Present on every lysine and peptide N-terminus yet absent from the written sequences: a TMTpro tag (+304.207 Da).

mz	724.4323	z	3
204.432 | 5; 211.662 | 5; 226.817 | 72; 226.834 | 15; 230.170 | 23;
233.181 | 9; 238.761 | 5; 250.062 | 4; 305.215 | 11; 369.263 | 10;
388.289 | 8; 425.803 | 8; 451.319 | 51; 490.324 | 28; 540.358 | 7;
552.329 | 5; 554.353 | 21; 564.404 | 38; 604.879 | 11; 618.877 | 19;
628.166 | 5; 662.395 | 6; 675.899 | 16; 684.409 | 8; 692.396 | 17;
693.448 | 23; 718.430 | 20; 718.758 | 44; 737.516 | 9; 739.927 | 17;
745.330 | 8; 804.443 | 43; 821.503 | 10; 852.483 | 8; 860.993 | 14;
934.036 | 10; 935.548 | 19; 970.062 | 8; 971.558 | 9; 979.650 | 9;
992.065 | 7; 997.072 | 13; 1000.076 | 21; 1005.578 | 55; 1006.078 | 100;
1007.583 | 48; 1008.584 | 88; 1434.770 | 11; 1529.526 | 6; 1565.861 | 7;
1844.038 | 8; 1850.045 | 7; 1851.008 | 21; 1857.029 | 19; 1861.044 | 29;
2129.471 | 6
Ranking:
  KLEQENQELK: 99%
PTMs: only the fixed ones | Chemical formula: C77[13C]21H166N18[15N]6O29 | Monoisotopic mass: 2170.2779 Da | Error: -1.3 ppm | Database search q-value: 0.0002 | Species: Bdellovibrio bacteriovorus | Precursor neutral mass: 2170.275 Da | Order not fixed by the main ion series: none
Peaks accounted for: 305.215 is whole tag; 369.263 is b1++; 425.803 is b2++; 451.319 is y1+; 490.324 is b3++; 554.353 is b4++; 564.404 is y2+; 618.877 is b5++; 675.899 is b6++; 693.448 is y3+; 718.430 is parent-H2O+++; 718.758 is parent-NH3+++; 737.516 is b1+; 739.927 is b7++; 804.443 is b8++; 821.503 is y4+; 852.483 is b9-NH3++; 860.993 is b9++; 935.548 is y5+; 979.650 is b3+; 1434.770 is y9+

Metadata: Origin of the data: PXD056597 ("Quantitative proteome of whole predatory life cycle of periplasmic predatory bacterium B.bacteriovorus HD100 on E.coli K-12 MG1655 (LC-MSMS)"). The material is from Bdellovibrio bacteriovorus HD100. Sample details: strain: HD100 and K-12 MG1655; material: cell pellet; genotype: wild type; medium: Ca/HEPES buffer. Digestion of the proteins employed trypsin. Recorded on Orbitrap Fusion Lumos.